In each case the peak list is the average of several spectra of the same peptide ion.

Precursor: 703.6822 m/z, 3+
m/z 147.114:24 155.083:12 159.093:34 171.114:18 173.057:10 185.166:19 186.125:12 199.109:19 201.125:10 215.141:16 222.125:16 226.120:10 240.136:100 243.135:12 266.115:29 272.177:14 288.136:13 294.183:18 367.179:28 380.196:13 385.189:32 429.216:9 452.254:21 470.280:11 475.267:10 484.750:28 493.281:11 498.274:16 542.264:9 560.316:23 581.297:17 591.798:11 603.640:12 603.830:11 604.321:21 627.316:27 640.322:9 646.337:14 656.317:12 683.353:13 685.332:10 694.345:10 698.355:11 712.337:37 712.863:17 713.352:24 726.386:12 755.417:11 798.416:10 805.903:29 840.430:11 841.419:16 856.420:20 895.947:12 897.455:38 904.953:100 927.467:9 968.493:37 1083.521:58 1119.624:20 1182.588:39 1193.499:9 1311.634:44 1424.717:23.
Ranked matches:
1) [Carbamyl]-EKPTWLEVDAGKMEGTFK (65%)
2) EK[Carbamyl]PTWLEVDAGKMEGTFK (35%)
Fragment assignments for the first candidate: 904.95 [y16^2], 1083.52 [y10], 1311.63 [y12], 1182.59 [y11], 897.46 [y8], 712.34 [y6], 968.49 [y9], 159.09 [imm W], 385.19 [PTW internal], 805.90 [y14^2], 484.75 [y9^2], 367.18 [PTW-18 internal], 627.32 [PTWLE internal], 147.11 [y1], 713.35 [y13^2 13C], 1424.72 [y13], 452.25 [y4], 856.42 [y15^2], 199.11 [PT internal], 171.11 [PT-28 internal], 294.18 [y2], 581.30 [y5], 712.86 [y13^2], 215.14 [LE-28 internal], 498.27 [PTWL internal], 646.34 [y17^3], 380.20 [b3-18], 288.14 [TW internal], 243.14 [LE internal], 603.64 [y16^3], 895.95 [y16-18^2], 656.32 [y12^2], 726.39 [PTWLEV internal], 186.13 [GK internal], 840.43 [y7], 591.80 [y11^2], 173.06 [b1], 685.33 [b5], 798.42 [b6], 429.22 [WLE internal], 927.47 [b7], 542.26 [y10^2]

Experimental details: Sample origin: Escherichia coli. How were the ions fragmented? By HCD.